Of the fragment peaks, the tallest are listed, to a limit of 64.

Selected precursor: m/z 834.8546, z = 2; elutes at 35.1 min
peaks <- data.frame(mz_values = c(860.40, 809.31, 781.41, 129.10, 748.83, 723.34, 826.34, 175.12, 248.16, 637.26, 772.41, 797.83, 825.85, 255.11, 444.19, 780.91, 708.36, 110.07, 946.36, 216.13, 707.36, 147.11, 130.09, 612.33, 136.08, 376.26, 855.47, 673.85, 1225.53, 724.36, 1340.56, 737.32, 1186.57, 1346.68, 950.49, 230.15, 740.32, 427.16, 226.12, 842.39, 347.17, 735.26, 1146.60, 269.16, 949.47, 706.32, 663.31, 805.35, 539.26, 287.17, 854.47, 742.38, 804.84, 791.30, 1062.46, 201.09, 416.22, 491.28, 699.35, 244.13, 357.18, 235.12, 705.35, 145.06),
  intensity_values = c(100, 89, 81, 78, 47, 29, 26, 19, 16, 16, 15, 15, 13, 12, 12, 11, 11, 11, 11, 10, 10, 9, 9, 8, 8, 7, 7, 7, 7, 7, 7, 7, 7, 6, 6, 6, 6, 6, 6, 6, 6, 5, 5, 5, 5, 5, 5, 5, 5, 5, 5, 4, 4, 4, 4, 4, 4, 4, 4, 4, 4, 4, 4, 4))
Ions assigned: 175.12 = y1, 539.26 = y5, 723.34 = y7, 860.40 = y8, 1062.46 = y10, 1225.53 = y11, 1340.56 = y12, 748.83 = y13++, 444.19 = b3, 809.31 = b6, 946.36 = b7, 706.32 = y7-NH3, 842.39 = y8-H2O, 740.32 = y13-NH3++, 427.16 = b3-NH3, 791.30 = b6-H2O, 145.06 = a1, 825.85 = p-H2O++, 826.34 = p-NH3++, 235.12 = int(HP), 110.07 = immonium H, 136.08 = immonium Y
Best hit: [Carbamidomethyl]-DRDYSDHPSGGSYR (55%) / D[Carbamidomethyl]RDYSDHPSGGSYR (25%) / DRD[Carbamidomethyl]YSDHPSGGSYR (5%)
Localization is not certain.

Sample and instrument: Species listed for the study: Escherichia coli and Homo sapiens. Recorded for this sample: strain: HEK-293; material: cells; method: Q Exactive, data-dependent HCD, unlabeled. The proteins had been digested by trypsin. The fragmentation method was HCD.